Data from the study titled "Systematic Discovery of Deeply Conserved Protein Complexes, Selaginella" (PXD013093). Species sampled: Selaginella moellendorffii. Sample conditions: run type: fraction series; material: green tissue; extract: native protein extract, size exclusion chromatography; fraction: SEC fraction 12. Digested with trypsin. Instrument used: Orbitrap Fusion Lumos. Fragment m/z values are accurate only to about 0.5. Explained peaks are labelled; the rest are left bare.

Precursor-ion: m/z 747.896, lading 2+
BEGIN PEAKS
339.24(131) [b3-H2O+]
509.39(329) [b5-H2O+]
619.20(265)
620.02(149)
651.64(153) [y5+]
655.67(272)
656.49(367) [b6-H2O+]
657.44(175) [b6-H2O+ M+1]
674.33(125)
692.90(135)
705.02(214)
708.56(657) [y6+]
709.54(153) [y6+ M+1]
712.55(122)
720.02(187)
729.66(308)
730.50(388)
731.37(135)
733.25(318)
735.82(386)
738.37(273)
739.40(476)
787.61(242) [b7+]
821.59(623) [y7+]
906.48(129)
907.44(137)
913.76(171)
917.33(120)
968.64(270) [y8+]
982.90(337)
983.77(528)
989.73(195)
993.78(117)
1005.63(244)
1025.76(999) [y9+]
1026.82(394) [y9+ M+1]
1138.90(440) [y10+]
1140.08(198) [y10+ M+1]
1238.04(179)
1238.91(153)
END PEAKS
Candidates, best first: {"EQVLGFLGDFIEK": "99%"}
PTMs: none | Molecular formula: C70H107N15O21 | Theoretical neutral mass: 1493.7766 Da | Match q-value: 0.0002 | Measured neutral mass: 1493.777 Da | Order not fixed by the main ion series: E1-V3, D9-K13